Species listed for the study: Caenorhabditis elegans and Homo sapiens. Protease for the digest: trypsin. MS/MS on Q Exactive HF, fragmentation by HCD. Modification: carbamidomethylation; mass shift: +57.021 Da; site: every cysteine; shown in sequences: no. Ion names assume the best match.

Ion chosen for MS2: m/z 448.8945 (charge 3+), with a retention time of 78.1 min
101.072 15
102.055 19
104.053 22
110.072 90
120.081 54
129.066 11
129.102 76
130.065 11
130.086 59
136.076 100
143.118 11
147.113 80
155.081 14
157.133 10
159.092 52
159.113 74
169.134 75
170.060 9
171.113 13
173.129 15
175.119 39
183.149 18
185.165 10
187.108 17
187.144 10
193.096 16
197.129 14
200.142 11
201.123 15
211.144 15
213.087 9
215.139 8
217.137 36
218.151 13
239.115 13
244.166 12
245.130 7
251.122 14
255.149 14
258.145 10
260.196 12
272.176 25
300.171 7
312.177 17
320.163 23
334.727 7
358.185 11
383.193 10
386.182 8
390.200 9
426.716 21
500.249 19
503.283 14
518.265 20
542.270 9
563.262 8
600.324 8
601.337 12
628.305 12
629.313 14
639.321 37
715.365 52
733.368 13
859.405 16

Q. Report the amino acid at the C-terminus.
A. K = lysine.

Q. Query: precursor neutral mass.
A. The m/z less the proton mass (1.00728), all multiplied by 3, is 1343.662 Da.

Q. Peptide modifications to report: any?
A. No reportable modification.

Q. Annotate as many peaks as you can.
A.
  147.113 y1 +K
  390.200 y3 +NE
  503.283 y4 +L
  715.365 y6 +PD
  358.185 y6(2+)
  426.716 y7(2+) +H
  245.130 b2 +LM
  129.102 y1-H2O
  130.086 y1-NH3
  258.145 y2-H2O
  217.137 a2
  386.182 int(FTH)
  102.055 immonium E
  104.053 immonium M
  110.072 immonium H
  120.081 immonium F

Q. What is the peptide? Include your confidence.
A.
1. LMFTHPDLNEK [almost certain, 99%]

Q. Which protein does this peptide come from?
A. Oxysterol-binding protein (obr-4, O01686, Caenorhabditis elegans), residues 186 to 196.

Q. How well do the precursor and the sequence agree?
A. The theoretical value, m/z 448.8921, yields a relative error of +5.4 ppm.